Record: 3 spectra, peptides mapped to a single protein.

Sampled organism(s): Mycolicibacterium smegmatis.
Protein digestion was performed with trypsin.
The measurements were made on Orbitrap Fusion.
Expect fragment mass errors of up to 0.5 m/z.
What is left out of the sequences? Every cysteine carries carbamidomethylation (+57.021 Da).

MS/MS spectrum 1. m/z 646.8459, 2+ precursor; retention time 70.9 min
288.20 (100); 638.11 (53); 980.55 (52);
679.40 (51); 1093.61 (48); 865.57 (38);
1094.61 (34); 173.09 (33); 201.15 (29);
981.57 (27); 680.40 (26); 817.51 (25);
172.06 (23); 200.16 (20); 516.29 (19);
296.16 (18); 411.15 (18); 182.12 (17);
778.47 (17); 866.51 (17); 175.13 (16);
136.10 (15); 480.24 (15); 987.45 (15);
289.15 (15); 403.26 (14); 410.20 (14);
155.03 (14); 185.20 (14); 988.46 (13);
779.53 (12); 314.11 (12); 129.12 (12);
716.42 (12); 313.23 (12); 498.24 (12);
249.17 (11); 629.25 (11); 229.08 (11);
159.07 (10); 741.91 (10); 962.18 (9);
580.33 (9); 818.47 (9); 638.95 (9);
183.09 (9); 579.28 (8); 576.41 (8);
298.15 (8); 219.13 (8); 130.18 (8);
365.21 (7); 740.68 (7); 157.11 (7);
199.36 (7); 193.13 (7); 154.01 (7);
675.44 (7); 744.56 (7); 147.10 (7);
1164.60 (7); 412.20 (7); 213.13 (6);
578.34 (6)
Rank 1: QALDSVYIDIR
How sure: 0.99
Competing matches: n/a
Assigned peaks: 136.10 -> Y immonium; 157.11 -> y(1)-H2O+; 172.06 -> a(2)+; 175.13 -> y(1)+; 182.12 -> b(2)-H2O+; 200.16 -> b(2)+; 288.20 -> y(2)+; 296.16 -> b(3)-NH3+; 313.23 -> b(3)+; 403.26 -> y(3)+; 410.20 -> b(4)-H2O+; 411.15 -> b(4)-NH3+; 412.20 -> b(4)-NH3+ iso1; 498.24 -> b(5)-NH3+; 516.29 -> y(4)+; 638.11 -> p-H2O++; 679.40 -> y(5)+; 680.40 -> y(5)+ iso1; 778.47 -> y(6)+; 865.57 -> y(7)+; 866.51 -> y(7)+ iso1; 980.55 -> y(8)+; 981.57 -> y(8)+ iso1; 987.45 -> b(9)-H2O+; 1093.61 -> y(9)+; 1094.61 -> y(9)+ iso1; 1164.60 -> y(10)+

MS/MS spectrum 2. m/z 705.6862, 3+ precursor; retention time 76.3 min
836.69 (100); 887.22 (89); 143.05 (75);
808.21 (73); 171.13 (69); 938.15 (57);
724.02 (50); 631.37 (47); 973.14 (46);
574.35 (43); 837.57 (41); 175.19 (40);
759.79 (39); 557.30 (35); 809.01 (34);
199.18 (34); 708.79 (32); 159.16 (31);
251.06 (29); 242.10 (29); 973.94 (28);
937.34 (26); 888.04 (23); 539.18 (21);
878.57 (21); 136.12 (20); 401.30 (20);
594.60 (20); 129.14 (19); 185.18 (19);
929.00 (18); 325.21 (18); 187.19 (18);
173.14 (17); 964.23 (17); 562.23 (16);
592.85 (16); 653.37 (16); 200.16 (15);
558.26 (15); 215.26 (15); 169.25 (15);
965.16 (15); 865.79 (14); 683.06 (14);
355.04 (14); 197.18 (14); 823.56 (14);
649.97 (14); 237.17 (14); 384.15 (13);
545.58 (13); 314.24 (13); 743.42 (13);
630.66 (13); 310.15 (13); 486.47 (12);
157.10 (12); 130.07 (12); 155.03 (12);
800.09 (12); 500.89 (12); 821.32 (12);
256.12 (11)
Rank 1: GLATTGPAWLFCPADRPER
How sure: 0.99
Competing matches: n/a
Assigned peaks: 143.05 -> a(2)+; 157.10 -> y(1)-H2O+; 159.16 -> W immonium; 171.13 -> b(2)+; 175.19 -> y(1)+; 242.10 -> b(3)+; 325.21 -> b(4)-H2O+; 384.15 -> y(3)-NH3+; 401.30 -> y(3)+; 539.18 -> y(13)+++ or y(4)-H2O+; 557.30 -> y(4)+; 574.35 -> y(9)++; 724.02 -> y(11)++; 743.42 -> y(6)+; 759.79 -> y(12)++; 808.21 -> y(13)++; 836.69 -> y(14)++; 887.22 -> y(15)++; 937.34 -> y(16)++; 973.14 -> y(17)++

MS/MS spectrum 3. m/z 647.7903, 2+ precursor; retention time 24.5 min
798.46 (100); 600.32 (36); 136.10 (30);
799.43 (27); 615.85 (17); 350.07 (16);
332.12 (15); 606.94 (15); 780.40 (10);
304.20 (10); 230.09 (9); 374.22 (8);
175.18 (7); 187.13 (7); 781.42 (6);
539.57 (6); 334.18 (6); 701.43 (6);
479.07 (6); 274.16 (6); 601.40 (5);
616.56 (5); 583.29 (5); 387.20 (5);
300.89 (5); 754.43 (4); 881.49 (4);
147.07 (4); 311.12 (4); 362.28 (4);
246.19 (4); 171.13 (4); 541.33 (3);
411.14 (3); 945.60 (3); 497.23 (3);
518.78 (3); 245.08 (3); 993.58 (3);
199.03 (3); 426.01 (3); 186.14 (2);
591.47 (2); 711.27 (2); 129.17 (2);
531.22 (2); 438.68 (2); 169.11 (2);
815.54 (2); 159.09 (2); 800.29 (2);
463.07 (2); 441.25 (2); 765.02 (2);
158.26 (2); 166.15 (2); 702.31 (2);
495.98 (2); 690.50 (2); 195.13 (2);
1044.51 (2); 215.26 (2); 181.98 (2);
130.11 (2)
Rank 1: EGYM[+15.9949]PTPEQAR
How sure: 0.99
Competing matches: n/a
Assigned peaks: 136.10 -> Y immonium; 159.09 -> a(2)+; 169.11 -> b(2)-H2O+; 175.18 -> y(1)+; 187.13 -> b(2)+; 246.19 -> y(2)+; 300.89 -> y(5)++; 332.12 -> b(3)-H2O+; 350.07 -> b(3)+; 374.22 -> y(3)+; 497.23 -> b(4)+; 600.32 -> y(5)+; 601.40 -> y(5)+ iso1; 701.43 -> y(6)+; 702.31 -> y(6)+ iso1; 780.40 -> y(7)-H2O+; 798.46 -> y(7)+; 799.43 -> y(7)+ iso1; 945.60 -> y(8)+

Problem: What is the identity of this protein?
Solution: Citrate lyase (Beta subunit) (MSMEI_4596, I7G5V7).

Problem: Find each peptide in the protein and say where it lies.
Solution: GLATTGPAWLFCPADRPER (2-20), QALDSVYIDIR (174-184), EGYMPTPEQAR (217-227).

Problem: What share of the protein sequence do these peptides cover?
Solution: 41 of 269 residues; coverage 15%.